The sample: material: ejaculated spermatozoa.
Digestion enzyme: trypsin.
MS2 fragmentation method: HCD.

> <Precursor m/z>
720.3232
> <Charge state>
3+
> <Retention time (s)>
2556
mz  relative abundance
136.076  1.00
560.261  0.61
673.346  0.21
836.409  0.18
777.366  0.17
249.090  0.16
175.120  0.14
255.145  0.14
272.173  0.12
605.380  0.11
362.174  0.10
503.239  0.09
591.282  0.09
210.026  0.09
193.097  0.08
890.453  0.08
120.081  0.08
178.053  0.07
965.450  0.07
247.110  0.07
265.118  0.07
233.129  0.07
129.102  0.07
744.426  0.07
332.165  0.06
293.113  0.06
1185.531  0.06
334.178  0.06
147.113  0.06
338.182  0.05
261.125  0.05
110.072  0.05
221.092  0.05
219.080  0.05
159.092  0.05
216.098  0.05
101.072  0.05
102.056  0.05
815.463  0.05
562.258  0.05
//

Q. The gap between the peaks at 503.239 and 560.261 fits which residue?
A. The interval measures 57.022 and matches glycine (G), residue mass 57.021.

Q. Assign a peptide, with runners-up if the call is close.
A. M(+15.99)ALSQYTYGYEYLGAC(+57.02)PR
Conf.: 99%

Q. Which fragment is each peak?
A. 101.072: imm. Q, 102.056: imm. E, 136.076: imm. Y, 175.120: y(1), 193.097: internal YG-CO, 216.098: internal SQ, 219.080: b(2), 221.092: internal YG, 247.110: internal YT-H2O, 255.145: y(2)-NH3, 265.118: internal YT, 272.173: y(2), 293.113: internal YE, 332.165: b(3), 334.178: internal YLG, 503.239: y(4), 560.261: y(5), 673.346: y(6), 836.409: y(7), 965.450: y(8), 1185.531: y(10)